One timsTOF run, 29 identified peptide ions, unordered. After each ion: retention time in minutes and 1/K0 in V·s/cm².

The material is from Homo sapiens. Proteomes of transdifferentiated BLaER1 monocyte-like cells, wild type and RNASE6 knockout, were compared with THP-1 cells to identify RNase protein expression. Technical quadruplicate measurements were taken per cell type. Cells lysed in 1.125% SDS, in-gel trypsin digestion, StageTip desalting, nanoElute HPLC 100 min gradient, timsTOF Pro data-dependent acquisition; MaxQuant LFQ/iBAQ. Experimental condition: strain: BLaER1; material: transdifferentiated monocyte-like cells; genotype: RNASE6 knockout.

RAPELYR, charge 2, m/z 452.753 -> 1/K0 0.804, RT 8.7 min
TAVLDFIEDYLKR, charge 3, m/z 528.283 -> 1/K0 0.794, RT 88.5 min
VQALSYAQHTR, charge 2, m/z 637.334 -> 1/K0 0.965, RT 14.1 min
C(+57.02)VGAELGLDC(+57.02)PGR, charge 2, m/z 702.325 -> 1/K0 0.959, RT 42.5 min
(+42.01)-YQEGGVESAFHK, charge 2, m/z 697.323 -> 1/K0 0.961, RT 37.0 min
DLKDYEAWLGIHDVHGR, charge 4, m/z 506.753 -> 1/K0 0.784, RT 68.0 min
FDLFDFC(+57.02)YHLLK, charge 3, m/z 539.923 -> 1/K0 0.817, RT 87.2 min
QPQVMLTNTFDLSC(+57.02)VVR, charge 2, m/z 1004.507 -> 1/K0 1.164, RT 81.7 min
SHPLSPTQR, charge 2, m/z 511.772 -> 1/K0 0.833, RT 5.5 min
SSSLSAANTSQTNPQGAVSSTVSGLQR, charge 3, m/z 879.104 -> 1/K0 0.962, RT 54.1 min
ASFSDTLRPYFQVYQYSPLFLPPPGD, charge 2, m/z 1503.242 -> 1/K0 1.424, RT 93.4 min
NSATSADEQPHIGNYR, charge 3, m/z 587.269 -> 1/K0 0.822, RT 18.6 min
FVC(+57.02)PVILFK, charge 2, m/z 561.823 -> 1/K0 0.887, RT 75.8 min
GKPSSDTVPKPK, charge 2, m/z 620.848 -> 1/K0 0.932, RT 4.5 min
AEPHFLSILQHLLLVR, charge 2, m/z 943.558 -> 1/K0 1.196, RT 91.0 min
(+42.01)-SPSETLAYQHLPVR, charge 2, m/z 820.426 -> 1/K0 1.032, RT 91.7 min
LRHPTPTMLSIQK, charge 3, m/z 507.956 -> 1/K0 0.809, RT 27.6 min
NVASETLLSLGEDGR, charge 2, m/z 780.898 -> 1/K0 1.006, RT 66.8 min
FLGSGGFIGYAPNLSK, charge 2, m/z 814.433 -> 1/K0 1.060, RT 74.1 min
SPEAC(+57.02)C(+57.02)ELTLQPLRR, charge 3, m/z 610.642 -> 1/K0 0.862, RT 45.5 min
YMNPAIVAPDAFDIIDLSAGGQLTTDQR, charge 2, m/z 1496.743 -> 1/K0 1.433, RT 91.7 min
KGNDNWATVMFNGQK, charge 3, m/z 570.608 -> 1/K0 0.845, RT 52.4 min
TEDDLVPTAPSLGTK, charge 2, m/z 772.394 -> 1/K0 1.016, RT 54.4 min
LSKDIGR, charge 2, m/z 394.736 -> 1/K0 0.760, RT 4.5 min
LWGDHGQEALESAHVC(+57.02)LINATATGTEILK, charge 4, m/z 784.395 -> 1/K0 0.886, RT 79.8 min
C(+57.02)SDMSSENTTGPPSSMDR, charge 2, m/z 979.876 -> 1/K0 1.100, RT 21.3 min
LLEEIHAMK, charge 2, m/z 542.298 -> 1/K0 0.886, RT 32.9 min
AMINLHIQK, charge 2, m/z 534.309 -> 1/K0 0.878, RT 33.9 min
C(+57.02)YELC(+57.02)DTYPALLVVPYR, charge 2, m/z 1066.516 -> 1/K0 1.201, RT 85.7 min